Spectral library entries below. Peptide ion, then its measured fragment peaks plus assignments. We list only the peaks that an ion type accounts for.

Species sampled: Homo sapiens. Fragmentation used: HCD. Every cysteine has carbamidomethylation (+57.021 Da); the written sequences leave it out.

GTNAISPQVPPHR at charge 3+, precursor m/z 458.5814
110.071 2 Imm-H
131.081 4 a2
141.066 3 b2-H2O
157.097 4 int. SP-CO
158.092 3 y1-NH3
159.076 3 b2
175.119 9 y1
185.092 4 int. SP
186.087 3 int. NA
200.139 3 int. QV-CO
201.123 2 int. IS
216.098 6 int. TN
226.118 13 int. PQ
228.134 2 int. QV
253.645 9 y4 2+
255.108 3 b3-H2O
273.119 3 b3
295.139 3 int. SPQ-H2O
299.171 3 int. NAI
313.150 9 int. SPQ
316.161 2 a4
325.187 7 int. PQV
344.155 4 b4
358.696 3 y6-NH3 2+
409.230 9 y3
412.219 12 int. SPQV
415.735 17 y7 2+
488.272 3 y4-H2O
506.283 100 y4
526.259 2 b6-H2O
605.352 20 y5
716.386 3 y6-NH3
733.410 10 y6
830.463 8 y7
917.494 5 y8
Chance of being right: 99%